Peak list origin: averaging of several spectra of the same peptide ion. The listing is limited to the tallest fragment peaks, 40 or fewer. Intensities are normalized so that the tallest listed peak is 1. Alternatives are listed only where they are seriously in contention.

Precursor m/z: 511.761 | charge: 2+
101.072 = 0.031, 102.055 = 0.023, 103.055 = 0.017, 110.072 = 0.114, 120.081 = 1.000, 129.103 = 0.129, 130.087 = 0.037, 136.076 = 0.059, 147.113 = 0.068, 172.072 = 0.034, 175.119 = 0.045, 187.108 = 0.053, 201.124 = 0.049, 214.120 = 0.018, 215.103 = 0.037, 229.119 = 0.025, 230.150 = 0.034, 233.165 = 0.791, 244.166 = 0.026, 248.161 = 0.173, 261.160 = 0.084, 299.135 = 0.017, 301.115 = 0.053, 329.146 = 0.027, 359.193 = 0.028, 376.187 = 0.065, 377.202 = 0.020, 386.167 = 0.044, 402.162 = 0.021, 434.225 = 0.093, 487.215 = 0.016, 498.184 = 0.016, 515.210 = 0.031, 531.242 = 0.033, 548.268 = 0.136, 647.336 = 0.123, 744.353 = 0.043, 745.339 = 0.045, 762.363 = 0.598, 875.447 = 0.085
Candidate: FIDVNGETK (near certain)
Modifications: none
Calculated mass: 1021.5080 Da
Residues the ladder does not order: none
What each peak is: 102.055 = Imm-E, 120.081 = Imm-F, 129.103 = y1-H2O, 130.087 = y1-NH3, 147.113 = y1, 172.072 = int. NG, 187.108 = int. DV-CO, 201.124 = int. ID-CO, 214.120 = int. VN, 215.103 = int. DV, 229.119 = int. ID, 230.150 = y2-H2O, 233.165 = a2, 248.161 = y2, 261.160 = b2, 301.115 = int. NGE, 329.146 = int. DVN, 359.193 = y3-H2O, 376.187 = b3, 377.202 = y3, 386.167 = int. DVNG, 402.162 = int. NGET, 434.225 = y4, 531.242 = y5-NH3, 548.268 = y5, 647.336 = y6, 744.353 = y7-H2O, 745.339 = y7-NH3, 762.363 = y7, 875.447 = y8

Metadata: Species of origin: Escherichia coli. Peptide fragmentation: HCD.